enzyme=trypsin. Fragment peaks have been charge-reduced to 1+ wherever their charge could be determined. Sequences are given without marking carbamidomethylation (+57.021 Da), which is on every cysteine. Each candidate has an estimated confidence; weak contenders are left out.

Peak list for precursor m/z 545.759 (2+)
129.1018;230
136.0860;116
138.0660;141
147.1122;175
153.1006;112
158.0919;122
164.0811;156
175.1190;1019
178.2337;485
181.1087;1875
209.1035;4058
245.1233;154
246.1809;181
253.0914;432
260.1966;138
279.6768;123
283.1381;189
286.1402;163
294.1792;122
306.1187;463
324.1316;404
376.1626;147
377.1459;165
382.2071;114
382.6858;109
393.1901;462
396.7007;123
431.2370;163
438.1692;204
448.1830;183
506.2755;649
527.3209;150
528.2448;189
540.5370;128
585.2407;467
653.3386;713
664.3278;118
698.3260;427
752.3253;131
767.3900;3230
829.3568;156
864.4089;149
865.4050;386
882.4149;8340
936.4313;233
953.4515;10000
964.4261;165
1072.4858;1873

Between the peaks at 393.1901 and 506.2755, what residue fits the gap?
Peak-to-peak difference 113.0854; matches leucine or isoleucine (L/I), residue mass 113.0841.

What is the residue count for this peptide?
Length: 9 residues.

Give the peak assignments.
| m/z | ion |
|---|---|
| 158.0919 | y1-NH3+ |
| 175.1190 | y1+ |
| 181.1087 | a2+ |
| 209.1035 | b2+ |
| 245.1233 | y2-NH3+ |
| 306.1187 | b3-H2O+ |
| 324.1316 | b3+ |
| 376.1626 | y3-NH3+ |
| 377.1459 | int. N[+0.9840]NF |
| 393.1901 | y3+ |
| 438.1692 | b4+ |
| 448.1830 | int. AN[+0.9840]NF |
| 506.2755 | y4+ |
| 585.2407 | b5+ |
| 653.3386 | y5+ |
| 698.3260 | b6+ |
| 767.3900 | y6+ |
| 829.3568 | b7+ |
| 864.4089 | y7-H2O+ |
| 882.4149 | y7+ |
| 936.4313 | y8-NH3+ |
| 953.4515 | y8+ |

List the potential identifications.
HAN[+0.9840]NFIMSR
Conf.: 99%

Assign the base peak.
Ion y8+ is the peak at m/z 953.4515: the last 8 residues (ANNFIMSR), charge 1+.

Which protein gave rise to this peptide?
Cytochrome b-c1 complex subunit 2, mitochondrial-like (LOC113496410, A0A7E5VSY1, Trichoplusia ni), residues 87 to 95.

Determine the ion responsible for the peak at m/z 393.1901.
Identity of m/z 393.1901: y3+ - the last 3 residues (MSR), charge 1+.

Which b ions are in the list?
b2, b3, b4, b5, b6 and b7.